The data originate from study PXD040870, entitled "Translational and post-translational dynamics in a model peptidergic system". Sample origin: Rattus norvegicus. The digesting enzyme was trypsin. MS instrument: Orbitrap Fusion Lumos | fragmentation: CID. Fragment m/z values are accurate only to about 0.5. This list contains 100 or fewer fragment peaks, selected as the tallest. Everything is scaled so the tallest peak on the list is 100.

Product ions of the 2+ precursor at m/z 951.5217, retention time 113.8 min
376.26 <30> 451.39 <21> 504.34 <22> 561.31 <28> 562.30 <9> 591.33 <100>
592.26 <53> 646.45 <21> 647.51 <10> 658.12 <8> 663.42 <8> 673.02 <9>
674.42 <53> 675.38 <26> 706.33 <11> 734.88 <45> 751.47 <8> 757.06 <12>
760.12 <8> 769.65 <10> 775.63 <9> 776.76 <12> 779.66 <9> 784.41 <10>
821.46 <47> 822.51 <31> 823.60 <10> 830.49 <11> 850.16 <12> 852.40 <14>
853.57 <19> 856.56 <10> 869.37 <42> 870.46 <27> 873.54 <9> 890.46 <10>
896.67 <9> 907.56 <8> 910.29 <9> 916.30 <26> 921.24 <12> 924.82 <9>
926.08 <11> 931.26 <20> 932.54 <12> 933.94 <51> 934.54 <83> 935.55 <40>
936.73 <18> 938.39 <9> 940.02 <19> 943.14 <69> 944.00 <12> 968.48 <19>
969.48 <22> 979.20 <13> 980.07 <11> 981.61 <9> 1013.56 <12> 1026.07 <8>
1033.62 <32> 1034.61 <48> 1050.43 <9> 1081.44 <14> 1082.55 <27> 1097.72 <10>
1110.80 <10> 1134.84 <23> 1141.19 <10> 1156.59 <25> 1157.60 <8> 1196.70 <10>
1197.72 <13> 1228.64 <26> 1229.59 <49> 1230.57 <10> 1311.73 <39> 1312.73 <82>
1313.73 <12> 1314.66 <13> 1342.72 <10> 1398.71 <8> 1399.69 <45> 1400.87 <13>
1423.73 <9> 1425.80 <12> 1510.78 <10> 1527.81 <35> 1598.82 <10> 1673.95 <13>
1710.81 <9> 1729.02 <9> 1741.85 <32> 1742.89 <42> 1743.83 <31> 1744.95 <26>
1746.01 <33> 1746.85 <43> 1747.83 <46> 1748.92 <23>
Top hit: [+304.2071]-AQGIFLVYDISSER (very strong)
Modified residues: a TMTpro tag on the N-terminus | Formula: C80[13C]7H137N19[15N]2O26 | Mass error: +3.6 ppm | Matched intensity: 34% | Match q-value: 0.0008
Ion assignments:
y5 591.33
y6 706.33
y7 869.37
y8 968.48
y9 1081.44
y10 1228.64
y12 1398.71
b1 376.26
b2 504.34
b3 561.31
b4 674.42
b5 821.46
b6 934.54
b7 1033.62
b8 1196.70
b9 1311.73
b12 1598.82
y7-NH3 852.40
b13-NH3 1710.81
a4 646.45
b3 isotope 562.30
b4 isotope 675.38
b5 isotope 822.51
y7 isotope 870.46
b6 isotope 935.55